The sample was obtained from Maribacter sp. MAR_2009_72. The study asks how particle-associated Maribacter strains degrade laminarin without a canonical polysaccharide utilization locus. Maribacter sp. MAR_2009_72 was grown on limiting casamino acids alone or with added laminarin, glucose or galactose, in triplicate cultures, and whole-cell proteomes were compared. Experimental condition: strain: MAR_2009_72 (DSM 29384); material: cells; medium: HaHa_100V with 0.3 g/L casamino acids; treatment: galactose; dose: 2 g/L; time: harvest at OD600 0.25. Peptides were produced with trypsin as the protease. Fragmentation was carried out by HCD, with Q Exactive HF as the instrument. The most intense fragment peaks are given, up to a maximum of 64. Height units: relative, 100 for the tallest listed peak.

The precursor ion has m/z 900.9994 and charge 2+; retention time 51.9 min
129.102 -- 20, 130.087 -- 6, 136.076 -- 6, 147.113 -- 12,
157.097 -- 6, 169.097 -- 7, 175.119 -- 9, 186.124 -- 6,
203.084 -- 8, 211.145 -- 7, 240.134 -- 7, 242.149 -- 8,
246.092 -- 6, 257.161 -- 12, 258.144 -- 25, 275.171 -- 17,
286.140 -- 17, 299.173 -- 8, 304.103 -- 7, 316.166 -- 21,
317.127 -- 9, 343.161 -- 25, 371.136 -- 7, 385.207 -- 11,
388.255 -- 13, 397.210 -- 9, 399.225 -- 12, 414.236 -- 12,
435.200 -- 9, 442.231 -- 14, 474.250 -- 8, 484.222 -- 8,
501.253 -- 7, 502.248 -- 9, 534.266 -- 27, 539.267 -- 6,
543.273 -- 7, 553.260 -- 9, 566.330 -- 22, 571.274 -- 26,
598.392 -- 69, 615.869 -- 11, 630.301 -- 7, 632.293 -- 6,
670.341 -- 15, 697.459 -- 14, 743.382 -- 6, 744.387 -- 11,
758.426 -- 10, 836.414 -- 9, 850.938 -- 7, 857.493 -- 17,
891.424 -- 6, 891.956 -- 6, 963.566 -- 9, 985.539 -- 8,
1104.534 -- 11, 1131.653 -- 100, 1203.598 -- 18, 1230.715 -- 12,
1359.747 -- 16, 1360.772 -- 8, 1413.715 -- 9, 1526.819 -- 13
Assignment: GDLGVEVPAHEVPLIQK
Reliability: very strong, 99%
Chemical formula: C81H133N21O25
Mass error: +3.4 ppm
Share of listed intensity explained: 73%
Precursor neutral mass: 1799.984 Da
Fragment ions: y(1)+ (147.113); y(2)+ (275.171); y(3)+ (388.255); y(5)+ (598.392); y(6)+ (697.459); y(8)+ (963.566); y(10)+ (1131.653); y(10)++ (566.330); y(11)+ (1230.715); y(11)++ (615.869); y(12)+ (1359.747); y(14)++ (758.426); b(3)+ (286.140); b(4)+ (343.161); b(5)+ (442.231); b(6)+ (571.274); b(7)+ (670.341); b(11)+ (1104.534); b(12)+ (1203.598); b(15)+ (1526.819); y(1)-H2O+ (129.102); y(1)-NH3+ (130.087); y(2)-H2O+ (257.161); b(6)-H2O+ (553.260); a(3)+ (258.144); a(5)+ (414.236); a(6)+ (543.273); int(GV) (157.097); int(PA) (169.097); int(PL) (211.145); int(IQ) (242.149); int(DLGV) (385.207); int(EVPA) (397.210); int(LGVE) (399.225); int(PAHE) (435.200); int(PAHEV) (534.266)